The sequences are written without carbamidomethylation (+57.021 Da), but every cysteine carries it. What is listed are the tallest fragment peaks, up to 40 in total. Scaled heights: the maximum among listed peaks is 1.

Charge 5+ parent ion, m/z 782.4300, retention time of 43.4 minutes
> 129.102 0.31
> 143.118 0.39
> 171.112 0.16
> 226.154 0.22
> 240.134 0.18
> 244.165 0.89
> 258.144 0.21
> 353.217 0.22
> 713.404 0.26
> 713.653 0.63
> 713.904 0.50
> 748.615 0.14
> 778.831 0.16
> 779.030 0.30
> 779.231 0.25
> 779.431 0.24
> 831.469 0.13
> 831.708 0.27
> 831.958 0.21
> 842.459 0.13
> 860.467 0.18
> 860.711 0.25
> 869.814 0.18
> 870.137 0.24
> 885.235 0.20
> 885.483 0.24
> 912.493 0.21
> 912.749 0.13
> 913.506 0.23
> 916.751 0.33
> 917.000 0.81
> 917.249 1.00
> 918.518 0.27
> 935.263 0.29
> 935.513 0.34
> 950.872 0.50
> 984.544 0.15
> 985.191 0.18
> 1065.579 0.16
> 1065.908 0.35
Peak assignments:
y2: 244.165
y26+++: 950.872
a2: 143.118
y29+++ M+1: 1065.908
y1-H2O: 129.102
p-NH3^5 M+1: 779.030
y25+++: 918.518
p-NH3^5 M+2: 779.231
p-NH3^5 M+3: 779.431
y15-H2O++: 885.483
y2-H2O: 226.154
b4-H2O: 353.217
b3: 258.144
b3-H2O: 240.134
b2: 171.112
p-NH3^5: 778.831
y29+++: 1065.579
y27+++: 984.544
b8: 842.459
Rank 1: GLSLVDKENTPPALSGTRVLASKTARRIFQEPTEPK picked at isotope +1
Match confidence: toss-up
Runners-up: GLSLVDKEN(deam)TPPALSGTRVLASKTARRIFQEPTEPK, long shot
Neutral mass: 3907.114 Da (M+1 peak)

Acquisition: The sample analysed here came from Homo sapiens. The sample was digested using trypsin. These are HCD spectra.